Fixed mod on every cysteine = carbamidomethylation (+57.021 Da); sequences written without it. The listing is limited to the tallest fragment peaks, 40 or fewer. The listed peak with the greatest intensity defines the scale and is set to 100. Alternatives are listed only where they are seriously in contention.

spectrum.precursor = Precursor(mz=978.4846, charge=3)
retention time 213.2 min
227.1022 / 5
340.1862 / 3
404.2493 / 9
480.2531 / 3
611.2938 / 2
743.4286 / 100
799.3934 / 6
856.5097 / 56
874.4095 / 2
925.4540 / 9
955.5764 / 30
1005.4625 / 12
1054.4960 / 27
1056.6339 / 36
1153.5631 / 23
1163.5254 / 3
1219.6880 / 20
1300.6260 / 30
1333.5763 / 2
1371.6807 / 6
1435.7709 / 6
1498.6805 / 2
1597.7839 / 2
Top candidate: GQQLFHYMGTSTFSEYTVLPEISVAK [0.45] or GQQIFHYMGTSTFSEYTVLPEISVAK [0.45]
Precursor neutral mass: 2932.432 Da
Labelled peaks under the best match: y4 404.2493 | y7 743.4286 | y8 856.5097 | y9 955.5764 | y10 1056.6339 | y11 1219.6880 | y13 1435.7709 | b7 874.4095 | b8 1005.4625 | b10 1163.5254 | b13 1498.6805 | b12-H2O 1333.5763 | b23-NH3 2+ 1300.6260 | internal-PE 227.1022 | internal-LPE 340.1862

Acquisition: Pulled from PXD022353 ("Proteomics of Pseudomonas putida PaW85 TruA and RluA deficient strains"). Biological source: Pseudomonas putida KT2440. The sample: strain: PaW85 (KT2440 isogenic); material: whole cells; genotype: rluA deletion; medium: M9 glucose + casamino acids; time: mid-log phase. Peptides were generated by digestion with trypsin. Instrument | LTQ Orbitrap XL.